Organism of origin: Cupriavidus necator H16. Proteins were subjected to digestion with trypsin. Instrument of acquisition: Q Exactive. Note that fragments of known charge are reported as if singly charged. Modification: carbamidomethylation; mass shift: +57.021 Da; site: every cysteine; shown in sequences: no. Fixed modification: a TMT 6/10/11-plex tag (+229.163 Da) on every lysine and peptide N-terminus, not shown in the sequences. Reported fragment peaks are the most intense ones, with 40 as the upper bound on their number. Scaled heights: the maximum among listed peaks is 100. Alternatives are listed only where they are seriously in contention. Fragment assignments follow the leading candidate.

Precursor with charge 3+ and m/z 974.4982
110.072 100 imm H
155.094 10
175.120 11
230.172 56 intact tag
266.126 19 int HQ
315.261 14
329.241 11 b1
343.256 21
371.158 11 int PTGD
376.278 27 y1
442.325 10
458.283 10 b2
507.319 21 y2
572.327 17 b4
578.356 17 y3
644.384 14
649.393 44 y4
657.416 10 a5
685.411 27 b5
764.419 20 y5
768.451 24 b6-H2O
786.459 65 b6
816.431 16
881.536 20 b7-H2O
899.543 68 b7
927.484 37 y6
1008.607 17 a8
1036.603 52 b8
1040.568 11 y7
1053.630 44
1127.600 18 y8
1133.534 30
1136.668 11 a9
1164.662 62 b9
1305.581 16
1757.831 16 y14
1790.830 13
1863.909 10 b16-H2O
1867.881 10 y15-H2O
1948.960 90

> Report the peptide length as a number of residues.
The peptide has 23 residues.

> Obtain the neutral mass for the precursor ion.
The expression (m/z − 1.00728) × 3 evaluates to 2920.473 Da.

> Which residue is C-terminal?
K, that is, lysine.

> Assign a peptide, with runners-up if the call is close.
1. VEGGITLHQPTGDEMSIYDAAMK (0.99)

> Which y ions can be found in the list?
y1, y2, y3, y4, y5, y6, y7, y8 and y14.

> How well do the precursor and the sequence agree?
The theoretical m/z is 974.4978, which gives an error of +0.4 ppm.